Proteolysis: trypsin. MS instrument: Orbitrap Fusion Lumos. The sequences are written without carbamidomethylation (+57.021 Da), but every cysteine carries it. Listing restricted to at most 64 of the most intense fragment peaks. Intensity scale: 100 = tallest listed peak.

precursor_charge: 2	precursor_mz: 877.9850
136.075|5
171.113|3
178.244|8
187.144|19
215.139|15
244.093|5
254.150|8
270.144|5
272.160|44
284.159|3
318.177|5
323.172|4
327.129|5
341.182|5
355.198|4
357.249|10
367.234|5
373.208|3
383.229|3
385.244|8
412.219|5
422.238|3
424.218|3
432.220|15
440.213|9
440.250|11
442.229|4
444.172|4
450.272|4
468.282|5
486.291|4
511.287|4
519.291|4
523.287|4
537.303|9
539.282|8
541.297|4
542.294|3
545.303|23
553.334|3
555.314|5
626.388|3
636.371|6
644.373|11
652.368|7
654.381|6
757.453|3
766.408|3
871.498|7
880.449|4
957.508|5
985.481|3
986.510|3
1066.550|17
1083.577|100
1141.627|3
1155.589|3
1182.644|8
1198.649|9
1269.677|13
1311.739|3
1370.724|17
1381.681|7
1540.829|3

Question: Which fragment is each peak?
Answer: LG internal = 171.113 | a2 = 187.144 | b2 = 215.139 | b3-H2O = 254.150 | b3 = 272.160 | SVP internal = 284.159 | y3 = 318.177 | PDN internal = 327.129 | a4 = 357.249 | b4-H2O = 367.234 | b4 = 385.244 | y4 = 432.220 | PDNI internal = 440.213 | DNIV internal = 442.229 | b5-H2O = 468.282 | b5 = 486.291 | PDNIV internal = 539.282 | y10^2+ = 542.294 | y5 = 545.303 | b6-H2O = 555.314 | y6 = 644.373 | PDNIVL internal = 652.368 | b7-H2O = 654.381 | y7 = 757.453 | y8 = 871.498 | y10-NH3 = 1066.550 | y10 = 1083.577 | y11 = 1182.644 | y12 = 1269.677 | y13 = 1370.724 | y15 = 1540.829

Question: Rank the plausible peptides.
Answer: TLGLTSVPDNIVLNNGK
Probability correct: 0.99

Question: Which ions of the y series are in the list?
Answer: y3, y4, y5, y6, y7, y8, y10, y11, y12, y13 and y15.

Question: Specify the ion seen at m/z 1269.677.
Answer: The peak at m/z 1269.677 belongs to y12, i.e. the last 12 residues (SVPDNIVLNNGK), charge 1+.

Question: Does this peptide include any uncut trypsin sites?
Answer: No missed cleavages.